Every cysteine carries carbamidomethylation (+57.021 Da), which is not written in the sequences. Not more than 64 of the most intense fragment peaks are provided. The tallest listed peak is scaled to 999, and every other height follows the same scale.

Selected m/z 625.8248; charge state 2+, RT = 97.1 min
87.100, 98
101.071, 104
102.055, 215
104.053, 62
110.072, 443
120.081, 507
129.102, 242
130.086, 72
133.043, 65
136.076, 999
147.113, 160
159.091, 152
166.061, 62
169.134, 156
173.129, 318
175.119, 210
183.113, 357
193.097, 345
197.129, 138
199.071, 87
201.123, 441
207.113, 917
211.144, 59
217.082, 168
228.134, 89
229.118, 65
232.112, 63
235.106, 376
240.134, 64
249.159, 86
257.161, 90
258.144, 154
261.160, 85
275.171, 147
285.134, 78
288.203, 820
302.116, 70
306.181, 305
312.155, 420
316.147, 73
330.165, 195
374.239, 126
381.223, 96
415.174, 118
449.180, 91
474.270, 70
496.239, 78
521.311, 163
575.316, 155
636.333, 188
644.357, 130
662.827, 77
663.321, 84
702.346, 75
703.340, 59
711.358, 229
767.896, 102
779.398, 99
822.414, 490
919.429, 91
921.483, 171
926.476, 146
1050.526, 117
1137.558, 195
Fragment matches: 147.113 y1 +K; 275.171 y2 +Q; 374.239 y3 +V; 521.311 y4 +F; 636.333 y5 +D; 822.414 y6 +W; 921.483 y7 +V; 1050.526 y8 +E; 1137.558 y9 +S; 201.123 b2 +IS; 330.165 b3 +E; 129.102 y1-H2O; 130.086 y1-NH3; 257.161 y2-H2O; 258.144 y2-NH3; 183.113 b2-H2O; 312.155 b3-H2O; 173.129 a2; 449.180 int WDF; 101.071 imm. Q; 102.055 imm. E; 120.081 imm. F; 159.091 imm. W
Peptide call: ISEVWDFVQK (99%)
PTMs: none; Chemical formula: C59H87N13O17; Calculated mass: 1249.6343 Da; Mass error: +0.6 ppm; Backbone bonds with an ion: 9 of 9; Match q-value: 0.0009; Stretches of unproven order: none

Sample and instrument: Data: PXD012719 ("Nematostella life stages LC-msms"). Taxon: Nematostella vectensis. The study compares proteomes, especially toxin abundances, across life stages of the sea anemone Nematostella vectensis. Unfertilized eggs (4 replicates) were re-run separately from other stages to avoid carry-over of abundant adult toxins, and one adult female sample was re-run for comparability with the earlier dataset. Protease for the digest: trypsin. Acquisition: HCD on Q Exactive.